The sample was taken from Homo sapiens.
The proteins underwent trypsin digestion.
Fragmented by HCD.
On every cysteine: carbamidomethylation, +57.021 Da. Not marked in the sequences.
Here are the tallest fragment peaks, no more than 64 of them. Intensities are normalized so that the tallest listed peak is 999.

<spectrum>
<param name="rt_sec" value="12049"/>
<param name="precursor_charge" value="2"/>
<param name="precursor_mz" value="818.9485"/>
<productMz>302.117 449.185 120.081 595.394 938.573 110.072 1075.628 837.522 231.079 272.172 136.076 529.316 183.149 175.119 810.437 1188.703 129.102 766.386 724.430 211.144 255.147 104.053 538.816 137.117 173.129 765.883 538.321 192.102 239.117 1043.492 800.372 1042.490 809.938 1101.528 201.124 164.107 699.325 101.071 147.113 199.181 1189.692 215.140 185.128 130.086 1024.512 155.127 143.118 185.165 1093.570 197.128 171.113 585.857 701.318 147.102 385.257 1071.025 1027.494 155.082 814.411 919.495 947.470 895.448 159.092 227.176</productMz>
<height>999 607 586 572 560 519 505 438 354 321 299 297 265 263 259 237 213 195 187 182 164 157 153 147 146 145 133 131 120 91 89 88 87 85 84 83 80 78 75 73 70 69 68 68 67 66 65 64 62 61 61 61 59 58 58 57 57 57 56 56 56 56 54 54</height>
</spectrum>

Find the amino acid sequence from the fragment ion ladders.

The precursor at m/z 818.9485 with charge 2+ has a neutral mass of 1635.882 Da.

y series, reading in from the C-terminus, initial value water plus a proton (19.018):
y1 175.119: +156.101 = R
y2 272.172: +97.053 = P
y3 385.257: +113.085 = L/I
y5 595.394: +210.137 = a gap, perhaps L/I + P
y6 724.430: +129.036 = E
y7 837.522: +113.092 = L/I
y8 938.573: +101.051 = T
y9 1075.628: +137.055 = H
y10 1188.703: +113.075 = L/I
From the final y ion to the whole peptide (MH+): 448.19 = a gap, left open

b series, read from the N-terminus, starting from a proton (1.007):
b2 231.079: +230.072 = a gap, perhaps D + D, or E + T
b3 302.117: +71.038 = A
b4 449.185: +147.068 = F
b6 699.325: +250.140 = a gap, perhaps H + L/I
b7 800.372: +101.047 = T
b9 1042.490: +242.118 = a gap, perhaps E + L/I, or K + N, or N + Q

So far the sequence reads [230.072]AFLHTLE[210.137]LPR, with masses in place of the unread parts. L = Leu or Ile.

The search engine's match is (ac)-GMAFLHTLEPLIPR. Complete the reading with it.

230.072: (ac)-GM, 230.073 by calculation
210.137: PL, 210.137 by calculation
The whole peptide comes to 1635.881 Da, against 1635.882 measured.

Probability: 0.99
Identified fragments:
ion	m/z
y1	175.119
y2	272.172
y3	385.257
y5	595.394
y6	724.430
y7	837.522
y8	938.573
y9	1075.628
y9^2	538.321
y10	1188.703
b2	231.079
b3	302.117
b4	449.185
b6	699.325
b7	800.372
b9	1042.490
y2-NH3	255.147
y9-H2O^2	529.316
y10-H2O^2	585.857
b8-H2O	895.448
b9-H2O	1024.512
parent-H2O^2	809.938
parent-NH3^2	810.437
internal-PL-CO	183.149
internal-TL-H2O	197.128
internal-LI-CO	199.181
internal-PL	211.144
internal-TL	215.140
internal-LI	227.176
imm M	104.053
imm H	110.072
imm F	120.081
b9 M+1	1043.492